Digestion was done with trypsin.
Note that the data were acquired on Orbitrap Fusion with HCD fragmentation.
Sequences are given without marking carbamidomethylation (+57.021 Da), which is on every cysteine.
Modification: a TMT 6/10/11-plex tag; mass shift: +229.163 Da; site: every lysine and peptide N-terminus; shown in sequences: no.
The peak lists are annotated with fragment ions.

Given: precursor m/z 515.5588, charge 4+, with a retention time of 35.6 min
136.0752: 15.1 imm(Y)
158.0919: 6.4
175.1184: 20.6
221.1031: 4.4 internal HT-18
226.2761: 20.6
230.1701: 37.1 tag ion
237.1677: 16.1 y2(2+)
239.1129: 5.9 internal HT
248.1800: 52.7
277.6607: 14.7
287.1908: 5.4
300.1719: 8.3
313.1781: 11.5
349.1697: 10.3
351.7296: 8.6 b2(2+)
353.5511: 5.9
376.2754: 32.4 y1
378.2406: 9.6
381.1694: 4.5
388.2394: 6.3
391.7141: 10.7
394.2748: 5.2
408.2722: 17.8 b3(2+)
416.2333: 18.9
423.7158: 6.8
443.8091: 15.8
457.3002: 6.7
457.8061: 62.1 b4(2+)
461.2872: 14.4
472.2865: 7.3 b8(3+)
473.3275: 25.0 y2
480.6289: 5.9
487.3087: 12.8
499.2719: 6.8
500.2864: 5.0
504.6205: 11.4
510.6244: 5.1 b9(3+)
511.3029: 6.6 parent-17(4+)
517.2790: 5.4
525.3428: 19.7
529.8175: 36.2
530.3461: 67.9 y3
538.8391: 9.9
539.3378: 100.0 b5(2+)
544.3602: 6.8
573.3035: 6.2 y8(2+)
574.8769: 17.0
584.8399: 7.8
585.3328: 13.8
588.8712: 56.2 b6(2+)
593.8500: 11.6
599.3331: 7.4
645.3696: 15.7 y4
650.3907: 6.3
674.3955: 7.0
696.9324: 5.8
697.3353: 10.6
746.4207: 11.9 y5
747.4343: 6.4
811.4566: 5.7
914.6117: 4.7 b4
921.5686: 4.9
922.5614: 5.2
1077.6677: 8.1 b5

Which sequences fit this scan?
1) DKLVYVHTN[+0.9840]GPK [99%]

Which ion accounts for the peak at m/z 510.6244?
That peak, m/z 510.6244, is b9(3+): the first 9 residues (DKLVYVHTN), charge 3+.